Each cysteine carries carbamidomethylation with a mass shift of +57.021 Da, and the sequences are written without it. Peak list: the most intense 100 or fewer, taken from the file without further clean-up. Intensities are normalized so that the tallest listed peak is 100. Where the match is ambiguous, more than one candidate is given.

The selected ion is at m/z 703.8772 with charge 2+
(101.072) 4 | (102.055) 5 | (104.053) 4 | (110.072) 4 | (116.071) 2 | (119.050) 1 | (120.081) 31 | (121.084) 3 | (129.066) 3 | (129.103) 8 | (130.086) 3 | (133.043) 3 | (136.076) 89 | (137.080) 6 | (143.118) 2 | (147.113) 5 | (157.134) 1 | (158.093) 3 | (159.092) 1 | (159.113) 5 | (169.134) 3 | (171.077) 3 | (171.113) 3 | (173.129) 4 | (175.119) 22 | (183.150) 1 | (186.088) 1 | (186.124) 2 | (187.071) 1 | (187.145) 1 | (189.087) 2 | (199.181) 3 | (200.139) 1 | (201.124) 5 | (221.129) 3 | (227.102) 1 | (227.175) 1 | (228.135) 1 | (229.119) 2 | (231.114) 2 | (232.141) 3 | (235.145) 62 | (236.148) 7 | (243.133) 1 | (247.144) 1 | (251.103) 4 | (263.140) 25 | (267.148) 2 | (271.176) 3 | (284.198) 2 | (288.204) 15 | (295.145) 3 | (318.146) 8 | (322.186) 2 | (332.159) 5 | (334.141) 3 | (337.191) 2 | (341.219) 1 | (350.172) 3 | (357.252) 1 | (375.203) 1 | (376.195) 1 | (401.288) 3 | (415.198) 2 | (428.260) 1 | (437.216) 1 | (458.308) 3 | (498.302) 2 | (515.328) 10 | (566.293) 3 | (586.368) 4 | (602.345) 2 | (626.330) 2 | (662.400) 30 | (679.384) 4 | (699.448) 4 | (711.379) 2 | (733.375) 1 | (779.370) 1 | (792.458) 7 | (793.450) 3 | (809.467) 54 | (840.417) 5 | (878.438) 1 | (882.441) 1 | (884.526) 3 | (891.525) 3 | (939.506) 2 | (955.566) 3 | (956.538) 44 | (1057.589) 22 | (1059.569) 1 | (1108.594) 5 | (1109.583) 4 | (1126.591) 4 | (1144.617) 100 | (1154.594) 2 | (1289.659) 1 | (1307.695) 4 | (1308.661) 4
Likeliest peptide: VYSTFFFNLLR
Confidence: 99%
Calculated monoisotopic mass: 1405.7394 Da
Bond coverage: 9 of 10
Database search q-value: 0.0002
Source protein: AB hydrolase-1 domain-containing protein (Tb08.26E13.490, Q57X06)
Location: 373-383
Observed mass: 1405.740 Da
Order not fixed by the main ion series: V1-Y2
Annotated peaks: 175.119: y1+; 288.204: y2+; 401.288: y3+; 515.328: y4+; 662.400: y5+; 809.467: y6+; 956.538: y7+; 1057.589: y8+; 1144.617: y9+; 263.140: b2+; 350.172: b3+; 158.093: y1-NH3+; 271.176: y2-NH3+; 498.302: y4-NH3+; 939.506: y7-NH3+; 1289.659: y10-H2O+; 332.159: b3-H2O+; 235.145: a2+; 171.077: int. ST-H2O; 189.087: int. ST; 199.181: int. LL-CO; 200.139: int. NL-CO; 227.175: int. LL; 228.135: int. NL; 251.103: int. YS; 267.148: int. FF-CO; 295.145: int. FF; 341.219: int. NLL; 375.203: int. FNL; 120.081: immonium F; 136.076: immonium Y; 121.084: immonium F isotope; 137.080: immonium Y isotope; 236.148: a2+ isotope

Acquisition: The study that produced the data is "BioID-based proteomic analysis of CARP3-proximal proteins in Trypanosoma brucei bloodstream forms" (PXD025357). The specimen is from Trypanosoma brucei. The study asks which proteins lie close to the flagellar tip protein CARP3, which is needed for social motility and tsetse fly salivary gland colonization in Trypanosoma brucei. Experimental condition: material: cells; time: bloodstream form. Cleaved with trypsin. Mass spectrometer used: Q Exactive. Multiply charged fragments may be listed at their singly charged m/z, since the data were charge-deconvoluted.